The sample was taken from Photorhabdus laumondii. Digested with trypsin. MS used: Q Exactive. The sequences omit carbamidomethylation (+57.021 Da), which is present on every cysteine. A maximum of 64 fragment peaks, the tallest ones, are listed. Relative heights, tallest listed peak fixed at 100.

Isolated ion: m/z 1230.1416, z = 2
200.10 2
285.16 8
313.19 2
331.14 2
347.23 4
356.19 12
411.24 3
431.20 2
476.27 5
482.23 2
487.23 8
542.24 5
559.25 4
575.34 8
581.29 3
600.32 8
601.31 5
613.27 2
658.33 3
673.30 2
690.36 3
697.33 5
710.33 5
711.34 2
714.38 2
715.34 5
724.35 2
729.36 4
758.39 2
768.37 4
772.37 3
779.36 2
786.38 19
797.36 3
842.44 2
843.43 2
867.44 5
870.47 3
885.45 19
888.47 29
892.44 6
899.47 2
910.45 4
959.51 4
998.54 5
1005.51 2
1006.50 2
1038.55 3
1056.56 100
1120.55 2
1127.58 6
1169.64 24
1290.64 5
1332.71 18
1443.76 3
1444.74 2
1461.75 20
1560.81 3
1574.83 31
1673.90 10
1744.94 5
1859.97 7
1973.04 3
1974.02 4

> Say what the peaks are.
347.23 = y3 +SIK, 476.27 = y4 +E, 575.34 = y5 +V, 690.36 = y6 +D, 888.47 = y8 +PT, 959.51 = y9 +A, 1056.56 = y10 +P, 1169.64 = y11 +L, 1332.71 = y12 +Y, 1461.75 = y13 +E, 1574.83 = y14 +I, 1673.90 = y15 +V, 1744.94 = y16 +A, 1859.97 = y17 +D, 1973.04 = y18 +L, 285.16 = b3 +GVQ, 356.19 = b4 +A, 487.23 = b5 +M, 600.32 = b6 +L, 715.34 = b7 +D, 786.38 = b8 +A, 885.45 = b9 +V, 998.54 = b10 +I, 1127.58 = b11 +E, 1290.64 = b12 +Y, 1038.55 = y10-H2O, 697.33 = b7-H2O, 768.37 = b8-H2O, 867.44 = b9-H2O, 758.39 = a8, 200.10 = int QA, 331.14 = int QAM, 431.20 = int AMLD, 482.23 = int PAPTD, 542.24 = int PTDVE, 581.29 = int PAPTDV, 601.31 = b6 iso1, 1974.02 = y18 iso1

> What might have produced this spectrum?
1) GVQAMLDAVIEYLPAPTDVESIK, probability 99%

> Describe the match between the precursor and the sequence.
A theoretical m/z of 1230.1405 puts the error at +0.9 ppm.